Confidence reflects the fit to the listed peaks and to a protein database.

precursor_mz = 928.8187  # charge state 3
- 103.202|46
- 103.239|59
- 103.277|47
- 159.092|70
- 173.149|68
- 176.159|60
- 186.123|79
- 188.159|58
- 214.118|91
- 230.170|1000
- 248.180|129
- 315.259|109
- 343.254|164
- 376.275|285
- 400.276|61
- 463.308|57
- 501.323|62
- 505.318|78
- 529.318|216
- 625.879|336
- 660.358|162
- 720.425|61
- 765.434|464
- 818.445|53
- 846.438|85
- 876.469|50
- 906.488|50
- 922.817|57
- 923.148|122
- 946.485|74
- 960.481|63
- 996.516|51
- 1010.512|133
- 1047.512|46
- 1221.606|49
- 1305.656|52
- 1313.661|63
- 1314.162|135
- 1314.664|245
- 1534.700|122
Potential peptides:
1. (+229.16)-LGEMWNSTAAEDK(+229.16)QPYEK(+229.16) | 99%
Elemental formula: C115[13C]12H197N26[15N]3O38S
Share of listed intensity explained: 74%
Bond coverage: 12 of 17
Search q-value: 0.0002
Protein match: High mobility group box 1a (hmgb1a, I3K4E7)
Location: 132-149
Neutral mass: 2783.434 Da
Stretches of unproven order: T8-D12, P15-Y16
Peak labels: 159.092 = immonium W | 230.170 = tag ion | 315.259 = a1 | 343.254 = b1 | 376.275 = y1 | 400.276 = b2 | 501.323 = a3 | 505.318 = y2 | 529.318 = b3 | 625.879 = y6++ | 660.358 = b4 | 765.434 = y4 | 818.445 = a5 | 846.438 = b5 | 876.469 = y5-NH3 | 922.817 = precursor-H2O+++ | 923.148 = precursor-NH3+++ | 946.485 = b13++ | 960.481 = b6 | 1010.512 = b14++ | 1047.512 = b7 | 1221.606 = y17++ | 1534.700 = b12

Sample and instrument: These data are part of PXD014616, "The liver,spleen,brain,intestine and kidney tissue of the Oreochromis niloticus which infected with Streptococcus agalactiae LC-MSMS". In terms of species, the sample is from Oreochromis niloticus niloticus. Sample details: fraction: 10. Proteolysis was carried out with trypsin. Acquired on Q Exactive with HCD.